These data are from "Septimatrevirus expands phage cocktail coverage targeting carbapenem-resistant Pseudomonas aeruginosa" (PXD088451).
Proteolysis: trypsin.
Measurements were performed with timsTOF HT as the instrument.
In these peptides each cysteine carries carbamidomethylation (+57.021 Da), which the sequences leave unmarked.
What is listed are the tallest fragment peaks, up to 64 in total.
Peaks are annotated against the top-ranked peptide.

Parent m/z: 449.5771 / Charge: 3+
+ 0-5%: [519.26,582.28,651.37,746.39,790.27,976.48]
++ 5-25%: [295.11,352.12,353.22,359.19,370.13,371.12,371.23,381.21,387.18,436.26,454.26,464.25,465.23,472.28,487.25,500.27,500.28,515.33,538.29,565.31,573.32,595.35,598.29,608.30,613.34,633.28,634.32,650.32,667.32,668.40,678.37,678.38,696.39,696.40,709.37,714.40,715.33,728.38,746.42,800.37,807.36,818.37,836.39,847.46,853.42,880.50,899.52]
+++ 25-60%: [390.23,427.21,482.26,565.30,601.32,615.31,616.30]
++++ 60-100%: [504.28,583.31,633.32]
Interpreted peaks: 633.32 (y6), 583.31 (b5-18), 504.28 (y5), 615.31 (y6-18), 601.32 (b5), 482.26 (b4-18), 616.30 (y6-17), 390.23 (y4), 472.28 (a4), 487.25 (y5-17), 696.39 (b6-18), 353.22 (b3-18), 714.40 (b6), 359.19 (int. KET), 500.27 (b4), 728.38 (y7-18), 371.23 (b3), 847.46 (y8), 746.39 (y7), 976.48 (y9)
Possible identities:
1. ELKETLENSGVK (very high)
Calculated mass: 1345.7089 Da
Precursor mass error: +0.4 ppm
Explained intensity: 52%
Cleavages seen: 6 of 11
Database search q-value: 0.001
Precursor neutral mass: 1345.709 Da
Residues the ladder does not order: E1-K3, S9-K12